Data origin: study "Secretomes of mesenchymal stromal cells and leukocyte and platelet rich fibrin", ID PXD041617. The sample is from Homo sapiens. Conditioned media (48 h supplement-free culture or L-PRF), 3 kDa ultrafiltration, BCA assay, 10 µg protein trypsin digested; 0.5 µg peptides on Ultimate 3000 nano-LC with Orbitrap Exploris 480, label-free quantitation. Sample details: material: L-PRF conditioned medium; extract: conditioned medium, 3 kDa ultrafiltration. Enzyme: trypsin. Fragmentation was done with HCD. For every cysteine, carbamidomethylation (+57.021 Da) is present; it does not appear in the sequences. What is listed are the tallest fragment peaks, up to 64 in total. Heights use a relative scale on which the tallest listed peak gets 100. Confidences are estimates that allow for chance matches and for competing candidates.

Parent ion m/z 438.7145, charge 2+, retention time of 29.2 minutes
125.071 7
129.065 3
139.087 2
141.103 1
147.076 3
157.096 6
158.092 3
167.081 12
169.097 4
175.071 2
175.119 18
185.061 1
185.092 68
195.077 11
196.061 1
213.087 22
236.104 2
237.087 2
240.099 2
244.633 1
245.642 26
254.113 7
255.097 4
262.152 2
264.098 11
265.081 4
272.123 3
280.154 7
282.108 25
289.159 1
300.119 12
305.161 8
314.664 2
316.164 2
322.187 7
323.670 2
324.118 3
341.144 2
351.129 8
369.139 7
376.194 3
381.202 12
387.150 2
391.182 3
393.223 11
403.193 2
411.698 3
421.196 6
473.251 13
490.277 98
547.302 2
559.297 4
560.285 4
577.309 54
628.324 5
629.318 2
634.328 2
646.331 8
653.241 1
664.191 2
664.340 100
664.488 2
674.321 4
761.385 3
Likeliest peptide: DPSSPAFR
Probability: 0.99
Formula: C38H57N11O13; Calculated mass: 875.4137 Da; Error: +0.8 ppm; Bond coverage: 7 of 7; From protein: Thrombospondin-1 (THBS1, P07996); Taxon: Homo sapiens; Measured neutral mass: 875.414 Da; Order taken from the database: none
Ion assignments:
  175.12 y1+
  322.19 y2+
  393.22 y3+
  490.28 y4+
  245.64 y4++
  577.31 y5+
  289.16 y5++
  664.34 y6+
  381.20 y7++
  213.09 b2+
  300.12 b3+
  387.15 b4+
  158.09 y1-NH3+
  305.16 y2-NH3+
  376.19 y3-NH3+
  473.25 y4-NH3+
  559.30 y5-H2O+
  560.29 y5-NH3+
  280.15 y5-H2O++
  646.33 y6-H2O+
  323.67 y6-H2O++
  195.08 b2-H2O+
  282.11 b3-H2O+
  369.14 b4-H2O+
  185.09 a2+
  272.12 a3+
  141.10 internal-PA-CO
  147.08 internal-SS-CO
  169.10 internal-PA
  175.07 internal-SS
  316.16 internal-PAF